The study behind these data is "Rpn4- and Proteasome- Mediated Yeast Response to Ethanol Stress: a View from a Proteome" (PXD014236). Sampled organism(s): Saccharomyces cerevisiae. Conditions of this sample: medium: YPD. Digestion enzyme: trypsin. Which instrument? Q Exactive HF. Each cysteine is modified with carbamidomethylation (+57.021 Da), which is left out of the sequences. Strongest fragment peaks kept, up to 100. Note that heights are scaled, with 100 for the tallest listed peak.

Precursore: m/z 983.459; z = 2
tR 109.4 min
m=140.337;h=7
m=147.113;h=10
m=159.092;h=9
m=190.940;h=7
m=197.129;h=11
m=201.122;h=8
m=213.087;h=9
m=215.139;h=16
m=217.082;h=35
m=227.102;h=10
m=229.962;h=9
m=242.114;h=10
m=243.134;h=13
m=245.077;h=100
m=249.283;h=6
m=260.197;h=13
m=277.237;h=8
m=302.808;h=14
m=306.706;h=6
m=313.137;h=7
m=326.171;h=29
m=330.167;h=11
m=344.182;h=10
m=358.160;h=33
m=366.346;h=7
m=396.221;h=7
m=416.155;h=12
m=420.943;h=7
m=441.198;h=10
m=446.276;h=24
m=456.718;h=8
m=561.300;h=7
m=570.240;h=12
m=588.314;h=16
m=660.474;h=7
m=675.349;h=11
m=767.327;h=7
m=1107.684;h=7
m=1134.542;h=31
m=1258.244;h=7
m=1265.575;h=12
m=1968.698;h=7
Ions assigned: 245.077 = b2, 217.082 = a2, 358.160 = b3, 1134.542 = y10, 326.171 = int LET-H2O, 446.276 = y3, 215.139 = int TL, 243.134 = int EL, 260.197 = y2, 570.240 = b5-H2O, 1265.575 = y11, 416.155 = int NDW, 675.349 = y5, 330.167 = a3, 197.129 = int TL-H2O, 344.182 = int LET, 147.113 = y1, 159.092 = immonium W, 561.300 = y4
Peptide call: DELETLMGSTDVNDWIK 99%
PTMs: none | Chemical formula: C84H132N20O32S | Intensity explained: 68% | Bonds covered: 9 of 16 | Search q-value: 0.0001 | Observed mass: 1964.903 Da | Stretches of unproven order: D1-E2, E4-L6, G8-V12